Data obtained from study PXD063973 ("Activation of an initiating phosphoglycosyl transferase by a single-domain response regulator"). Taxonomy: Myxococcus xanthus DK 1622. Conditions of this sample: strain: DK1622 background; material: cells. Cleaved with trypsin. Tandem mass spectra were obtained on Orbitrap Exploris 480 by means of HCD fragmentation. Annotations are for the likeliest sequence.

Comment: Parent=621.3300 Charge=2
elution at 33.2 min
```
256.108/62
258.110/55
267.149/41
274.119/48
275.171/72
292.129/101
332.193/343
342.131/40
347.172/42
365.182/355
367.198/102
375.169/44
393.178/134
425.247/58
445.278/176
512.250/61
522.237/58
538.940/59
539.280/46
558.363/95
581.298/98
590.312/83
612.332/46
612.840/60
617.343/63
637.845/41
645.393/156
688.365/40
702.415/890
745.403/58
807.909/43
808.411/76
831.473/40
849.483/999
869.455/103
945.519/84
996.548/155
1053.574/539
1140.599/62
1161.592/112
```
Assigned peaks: y3 275.171, y4 332.193, y5 445.278, y6 558.363, y7 645.393, y8 702.415, y9 849.483, y9^2+ 425.247, y10 996.548, y11 1053.574, y12 1140.599, b4 393.178, y9-H2O 831.473, b4-H2O 375.169, b5-H2O 522.237, a4 365.182, int. SGF-H2O 274.119, int. SGF 292.129
Peptide: TSGFFGSLLGAGK
ID confidence: 99%
Precursor error: +0.2 ppm
Cleavages seen: 10 of 12
From protein: TIGR00266 family protein (MXAN_0412, Q1DF90)
Location: 56-68
Taxon: Myxococcus xanthus
Order not fixed by the main ion series: A11-K13